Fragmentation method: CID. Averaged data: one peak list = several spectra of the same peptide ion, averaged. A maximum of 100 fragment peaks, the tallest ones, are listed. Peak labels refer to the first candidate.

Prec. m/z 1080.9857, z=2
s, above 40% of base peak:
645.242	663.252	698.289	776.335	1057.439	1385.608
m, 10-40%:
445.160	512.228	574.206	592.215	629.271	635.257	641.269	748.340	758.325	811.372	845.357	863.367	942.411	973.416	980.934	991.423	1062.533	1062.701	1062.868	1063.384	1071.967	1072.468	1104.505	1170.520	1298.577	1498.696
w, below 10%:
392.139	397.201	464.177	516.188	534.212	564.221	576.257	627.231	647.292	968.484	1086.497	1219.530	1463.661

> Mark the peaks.
397.201 y3; 512.228 y4; 641.269 y5; 698.289 y6; 811.372 y7; 942.411 y8; 1057.439 y9; 1170.520 y10; 1298.577 y11; 1385.608 y12; 1498.696 y13; 980.934 y17(2+); 592.215 b5; 663.252 b6; 776.335 b7; 863.367 b8; 991.423 b9; 1104.505 b10; 1219.530 b11; 1463.661 b13; 574.206 b5-18; 645.242 b6-18; 758.325 b7-18; 845.357 b8-18; 973.416 b9-18; 1086.497 b10-18; 564.221 a5; 635.257 a6; 748.340 a7; 1071.967 p-18(2+); 392.139 internal FDE; 1072.468 p-18(2+) isotope

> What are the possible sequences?
EAFDEAISQLDMLGEDSYK (confident)

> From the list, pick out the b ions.
b5, b6, b7, b8, b9, b10, b11 and b13.

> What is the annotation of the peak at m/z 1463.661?
The ion at m/z 1463.661 is b13, corresponding to the first 13 residues (EAFDEAISQLDML), charge 1+.

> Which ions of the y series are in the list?
y3, y4, y5, y6, y7, y8, y9, y10, y11, y12, y13 and y17.